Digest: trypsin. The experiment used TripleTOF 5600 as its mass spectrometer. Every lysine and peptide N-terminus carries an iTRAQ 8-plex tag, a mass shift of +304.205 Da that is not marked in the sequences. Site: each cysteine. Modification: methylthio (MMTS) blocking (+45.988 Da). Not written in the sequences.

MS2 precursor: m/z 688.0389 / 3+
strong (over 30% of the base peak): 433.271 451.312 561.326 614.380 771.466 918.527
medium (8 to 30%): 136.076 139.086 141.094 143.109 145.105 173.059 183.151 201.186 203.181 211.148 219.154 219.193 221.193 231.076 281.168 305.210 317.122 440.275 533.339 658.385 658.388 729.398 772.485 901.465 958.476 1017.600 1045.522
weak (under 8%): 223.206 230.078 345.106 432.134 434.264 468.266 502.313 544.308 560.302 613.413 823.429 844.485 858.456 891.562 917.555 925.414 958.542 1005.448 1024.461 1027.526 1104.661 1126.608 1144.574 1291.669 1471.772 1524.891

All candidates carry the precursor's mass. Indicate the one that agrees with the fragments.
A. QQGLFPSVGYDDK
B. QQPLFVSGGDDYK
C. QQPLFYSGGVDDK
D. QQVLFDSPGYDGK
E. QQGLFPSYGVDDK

B
Totals of matched b and y ions: 4 for A, 14 for B, 8 for C, 4 for D and 3 for E.

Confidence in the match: 99%
Labelled peaks: 561.326: b2; 433.271: b1; 451.312: y1; 771.466: b4; 614.380: y2; 918.527: b5; 136.076: immonium Y; 1045.522: y7; 533.339: a2; 658.385: b3; 958.476: y6; 729.398: y3; 901.465: y5; 1017.600: b6; 305.210: intact tag; 230.078: internal GGD; 345.106: internal GGDD; 1144.574: y8; 544.308: b2-NH3; 1291.669: y9